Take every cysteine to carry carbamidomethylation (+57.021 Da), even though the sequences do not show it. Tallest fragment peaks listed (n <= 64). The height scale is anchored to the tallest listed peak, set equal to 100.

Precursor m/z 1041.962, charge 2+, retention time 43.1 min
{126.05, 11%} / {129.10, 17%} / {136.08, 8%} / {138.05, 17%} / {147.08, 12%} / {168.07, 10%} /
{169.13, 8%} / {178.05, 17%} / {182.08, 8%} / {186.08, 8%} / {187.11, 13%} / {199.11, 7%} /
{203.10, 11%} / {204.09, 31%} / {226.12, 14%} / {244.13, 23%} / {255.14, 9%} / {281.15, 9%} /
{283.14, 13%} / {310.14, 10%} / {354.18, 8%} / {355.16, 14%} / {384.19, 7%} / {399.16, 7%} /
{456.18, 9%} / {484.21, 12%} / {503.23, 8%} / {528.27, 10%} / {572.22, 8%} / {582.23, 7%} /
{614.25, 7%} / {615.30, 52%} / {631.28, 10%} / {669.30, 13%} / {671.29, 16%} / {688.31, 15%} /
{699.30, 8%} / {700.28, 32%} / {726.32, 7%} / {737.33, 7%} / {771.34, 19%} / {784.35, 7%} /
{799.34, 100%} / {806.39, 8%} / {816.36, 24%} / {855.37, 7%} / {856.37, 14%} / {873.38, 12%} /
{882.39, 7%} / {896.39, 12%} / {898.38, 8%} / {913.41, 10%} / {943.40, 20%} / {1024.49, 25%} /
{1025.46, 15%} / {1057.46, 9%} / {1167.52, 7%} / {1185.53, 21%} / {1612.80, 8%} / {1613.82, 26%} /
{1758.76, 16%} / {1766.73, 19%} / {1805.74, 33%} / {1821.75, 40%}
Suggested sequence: FPSGNQGGAGPSQGSGGGTGGSVY (90%)
Modified residues: none
Chemical formula: C86H127N27O34
Monoisotopic mass: 2081.9039 Da
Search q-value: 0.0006
Taxon: Mus musculus
Order taken from the database: F1-N5, G8-A9, P11-S12, G14-S22
Ions assigned: 799.34 = b9-NH3, 1821.75 = y22-NH3, 816.36 = b9, 244.13 = int GSV, 1185.53 = b13, 671.29 = b7-NH3, 688.31 = b7, 226.12 = int AGP, 856.37 = b10-NH3, 283.14 = int GAGP, 873.38 = b10, 631.28 = b6, 1057.46 = b12, 281.15 = y2, 503.23 = b5, 182.08 = y1, 136.08 = Y immonium, 898.38 = y11, 855.37 = b10-H2O, 1167.52 = b13-H2O, 614.25 = b6-NH3

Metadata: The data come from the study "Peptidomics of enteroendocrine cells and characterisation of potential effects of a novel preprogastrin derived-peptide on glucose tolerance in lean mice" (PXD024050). The sample is from Mus musculus. Which protease was used? None; the peptides were measured undigested. What were the spectra measured on? Q Exactive.